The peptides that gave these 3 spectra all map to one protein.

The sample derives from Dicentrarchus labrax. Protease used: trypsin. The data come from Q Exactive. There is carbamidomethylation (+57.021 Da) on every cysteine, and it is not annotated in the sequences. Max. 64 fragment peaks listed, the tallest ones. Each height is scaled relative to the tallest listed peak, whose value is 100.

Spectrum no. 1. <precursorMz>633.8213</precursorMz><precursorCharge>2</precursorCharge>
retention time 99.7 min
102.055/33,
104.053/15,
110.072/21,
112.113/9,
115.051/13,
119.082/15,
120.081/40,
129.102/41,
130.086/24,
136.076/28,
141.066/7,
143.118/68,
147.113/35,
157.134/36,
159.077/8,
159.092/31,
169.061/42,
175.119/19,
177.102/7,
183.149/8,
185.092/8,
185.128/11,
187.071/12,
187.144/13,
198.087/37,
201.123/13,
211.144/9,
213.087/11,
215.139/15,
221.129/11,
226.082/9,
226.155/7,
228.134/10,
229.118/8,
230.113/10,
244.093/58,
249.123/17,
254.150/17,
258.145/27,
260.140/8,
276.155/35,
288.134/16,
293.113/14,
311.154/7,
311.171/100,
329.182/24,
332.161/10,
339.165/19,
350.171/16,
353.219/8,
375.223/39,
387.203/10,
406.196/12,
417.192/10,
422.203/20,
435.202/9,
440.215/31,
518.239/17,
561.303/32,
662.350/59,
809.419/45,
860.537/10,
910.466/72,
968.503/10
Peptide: EGGITFTWVEK, 0.99
Labelled peaks: 147.113 y1 +K, 276.155 y2 +E, 375.223 y3 +V, 561.303 y4 +W, 662.350 y5 +T, 809.419 y6 +F, 910.466 y7 +T, 187.071 b2 +EG, 244.093 b3 +G, 129.102 y1-H2O, 130.086 y1-NH3, 258.145 y2-H2O, 169.061 b2-H2O, 226.082 b3-H2O, 339.165 b4-H2O, 440.215 b5-H2O, 102.055 a1, 159.077 a2, 115.051 int. GG, 187.144 int. IT-CO, 201.123 int. VE-CO, 215.139 int. IT, 221.129 int. TF-CO, 228.134 int. GGI, 229.118 int. VE, 249.123 int. TF, 260.140 int. TW-CO, 288.134 int. TW, 329.182 int. GGIT, 332.161 int. TFT-H2O, 350.171 int. TFT, 387.203 int. TWV, 417.192 int. FTW-H2O, 435.202 int. FTW, 120.081 imm F, 159.092 imm W

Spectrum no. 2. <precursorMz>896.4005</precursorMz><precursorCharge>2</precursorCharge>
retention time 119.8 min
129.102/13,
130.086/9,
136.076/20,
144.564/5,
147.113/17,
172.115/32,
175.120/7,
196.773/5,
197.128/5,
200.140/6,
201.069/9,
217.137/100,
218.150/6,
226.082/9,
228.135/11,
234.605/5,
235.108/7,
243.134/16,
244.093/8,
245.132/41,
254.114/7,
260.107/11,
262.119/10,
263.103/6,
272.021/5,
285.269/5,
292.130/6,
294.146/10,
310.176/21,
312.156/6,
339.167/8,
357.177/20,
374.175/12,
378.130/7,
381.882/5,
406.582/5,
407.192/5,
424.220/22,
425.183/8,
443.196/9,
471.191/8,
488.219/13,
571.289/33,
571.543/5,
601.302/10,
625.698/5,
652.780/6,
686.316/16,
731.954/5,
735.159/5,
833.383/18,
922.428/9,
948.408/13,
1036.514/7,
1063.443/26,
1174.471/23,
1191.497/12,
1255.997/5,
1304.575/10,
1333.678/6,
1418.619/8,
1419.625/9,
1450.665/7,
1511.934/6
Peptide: MLENLQDDFDFNYK, 0.99
Labelled peaks: 147.113 y1 +K, 310.176 y2 +Y, 424.220 y3 +N, 571.289 y4 +F, 686.316 y5 +D, 833.383 y6 +F, 948.408 y7 +D, 1063.443 y8 +D, 1191.497 y9 +Q, 1304.575 y10 +L, 1418.619 y11 +N, 245.132 b2 +ML, 374.175 b3 +E, 488.219 b4 +N, 601.302 b5 +L, 129.102 y1-H2O, 130.086 y1-NH3, 407.192 y3-NH3, 1174.471 y9-NH3, 471.191 b4-NH3, 217.137 a2, 200.140 int. NL-CO, 226.082 int. EN-H2O, 228.135 int. NL, 235.108 int. DF-CO, 243.134 int. LE, 244.093 int. EN, 262.119 int. FN, 263.103 int. DF, 339.167 int. LEN-H2O, 357.177 int. LEN, 378.130 int. DDF, 425.183 int. FNY, 136.076 imm Y, 1419.625 y11 iso1

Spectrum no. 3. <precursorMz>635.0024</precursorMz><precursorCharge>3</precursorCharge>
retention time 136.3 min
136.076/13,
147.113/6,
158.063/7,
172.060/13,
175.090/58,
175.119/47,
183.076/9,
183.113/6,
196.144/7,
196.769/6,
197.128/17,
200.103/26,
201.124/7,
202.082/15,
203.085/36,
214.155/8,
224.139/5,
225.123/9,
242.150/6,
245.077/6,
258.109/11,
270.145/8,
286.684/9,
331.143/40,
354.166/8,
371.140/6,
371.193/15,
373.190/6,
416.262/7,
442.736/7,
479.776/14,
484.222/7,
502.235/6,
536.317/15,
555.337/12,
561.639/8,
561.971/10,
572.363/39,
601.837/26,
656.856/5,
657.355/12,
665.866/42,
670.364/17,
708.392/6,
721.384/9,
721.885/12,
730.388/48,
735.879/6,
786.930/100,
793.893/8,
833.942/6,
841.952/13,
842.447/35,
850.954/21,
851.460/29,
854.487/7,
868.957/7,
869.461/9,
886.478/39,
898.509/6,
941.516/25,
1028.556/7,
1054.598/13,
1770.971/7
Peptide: MAQLEQMLSALDQLRR, 0.99
Labelled peaks: 175.119 y1 +R, 572.363 y4 +QLR, 286.684 y4²⁺, 479.776 y8²⁺, 536.317 y9²⁺ +L, 601.837 y10²⁺ +M, 665.866 y11²⁺ +Q, 730.388 y12²⁺ +E, 786.930 y13²⁺ +L, 850.954 y14²⁺ +Q, 886.478 y15²⁺ +A, 203.085 b2 +MA, 331.143 b3 +Q, 555.337 y4-NH3, 670.364 y5-NH3, 854.487 y7-NH3, 941.516 y8-NH3, 1054.598 y9-NH3, 656.856 y11-H2O²⁺, 657.355 y11-NH3²⁺, 721.384 y12-H2O²⁺, 841.952 y14-H2O²⁺, 842.447 y14-NH3²⁺, 175.090 a2, 183.113 int. LS-H2O, 200.103 int. AQ, 201.124 int. LS, 214.155 int. QL-CO, 242.150 int. QL, 258.109 int. EQ, 371.193 int. QLE, 373.190 int. QML, 502.235 int. LEQM, 721.885 y12-H2O²⁺ iso1, 851.460 y14²⁺ iso1

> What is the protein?
Signal transducer and activator of transcription (stat3, A0A8C4NU05).

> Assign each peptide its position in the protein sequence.
MLENLQDDFDFNYK (163-176), MAQLEQMLSALDQLRR (201-216), EGGITFTWVEK (617-627).

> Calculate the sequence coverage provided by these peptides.
Coverage by residue: 41 of 806 (5%).